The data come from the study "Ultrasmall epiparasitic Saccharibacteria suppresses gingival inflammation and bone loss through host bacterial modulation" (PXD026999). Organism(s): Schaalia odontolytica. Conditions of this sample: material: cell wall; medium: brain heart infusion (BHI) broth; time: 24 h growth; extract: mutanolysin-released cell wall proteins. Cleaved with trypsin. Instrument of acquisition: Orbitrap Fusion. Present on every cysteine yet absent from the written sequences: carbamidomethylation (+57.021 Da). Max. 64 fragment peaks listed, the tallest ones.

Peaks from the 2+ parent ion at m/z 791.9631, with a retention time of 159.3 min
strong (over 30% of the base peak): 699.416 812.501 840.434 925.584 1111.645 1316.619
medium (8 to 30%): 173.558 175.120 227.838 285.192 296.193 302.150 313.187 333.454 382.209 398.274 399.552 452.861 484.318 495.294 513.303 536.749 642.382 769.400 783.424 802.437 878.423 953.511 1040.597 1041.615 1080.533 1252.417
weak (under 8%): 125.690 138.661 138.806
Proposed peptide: IASTVADLIGGTPLVR, confident
Modifications: none | Molecular formula: C70H123N19O22 | Precursor mass error: +1.7 ppm | Explained intensity: 41% | Backbone bonds with an ion: 8 of 15 | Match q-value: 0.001 | Neutral mass: 1581.912 Da
Identified fragments: {"1111.65": "y_11", "699.42": "y_7", "812.50": "y_8", "925.58": "y_9", "1040.60": "y_10", "642.38": "y_6", "484.32": "y_4", "175.12": "y_1"}